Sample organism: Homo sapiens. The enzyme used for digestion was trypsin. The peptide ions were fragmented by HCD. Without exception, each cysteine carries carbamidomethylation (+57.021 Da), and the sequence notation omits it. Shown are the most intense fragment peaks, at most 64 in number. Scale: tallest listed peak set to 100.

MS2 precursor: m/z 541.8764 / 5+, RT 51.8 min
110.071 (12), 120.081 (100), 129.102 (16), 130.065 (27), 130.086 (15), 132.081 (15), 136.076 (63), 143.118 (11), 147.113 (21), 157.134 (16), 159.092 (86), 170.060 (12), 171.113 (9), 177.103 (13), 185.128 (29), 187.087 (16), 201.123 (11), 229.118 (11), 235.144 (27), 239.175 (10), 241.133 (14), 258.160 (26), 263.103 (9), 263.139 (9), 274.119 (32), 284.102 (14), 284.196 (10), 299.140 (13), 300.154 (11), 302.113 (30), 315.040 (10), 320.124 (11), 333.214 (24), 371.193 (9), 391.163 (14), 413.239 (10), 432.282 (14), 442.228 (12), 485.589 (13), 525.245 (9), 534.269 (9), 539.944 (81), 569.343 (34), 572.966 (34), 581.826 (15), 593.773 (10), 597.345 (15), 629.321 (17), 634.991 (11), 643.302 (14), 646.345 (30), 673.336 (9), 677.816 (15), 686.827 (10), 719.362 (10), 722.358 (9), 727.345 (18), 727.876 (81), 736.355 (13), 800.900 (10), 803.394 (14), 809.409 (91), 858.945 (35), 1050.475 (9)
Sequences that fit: {"LAVEAGFDWVYYESRNHVHVSVK": "99%"}
Mods: none
Formula: C125H181N33O35
Calculated monoisotopic mass: 2704.3398 Da
Precursor mass error: +2.2 ppm
Share of listed intensity explained: 77%
Taxon: Homo sapiens
Precursor neutral mass: 2704.346 Da
Peak assignments:
120.081: immonium F
809.409: y13++
159.092: immonium W
727.876: y12++
539.944: y13+++
136.076: immonium Y
858.945: y14++
569.343: y5
572.966: y14+++
274.119: internal DW-CO
302.113: internal DW
646.345: y11++
185.128: b2
235.144: internal VY-CO
333.214: y3
147.113: y1
129.102: y1-H2O
157.134: a2
130.086: y1-NH3
581.826: y10++
803.394: b8
432.282: y4
391.163: internal AGFD
485.589: y12+++
110.071: immonium H
201.123: internal VE-CO
634.991: y15+++
229.118: internal VE
143.118: internal AV-CO
320.124: internal GFD
300.154: internal AVE
413.239: b4
719.362: y12-NH3++
800.900: y13-NH3++
284.196: b3
171.113: internal AV
263.139: internal VY
371.193: internal AVEA
263.103: internal FD
673.336: y16+++
722.358: y17+++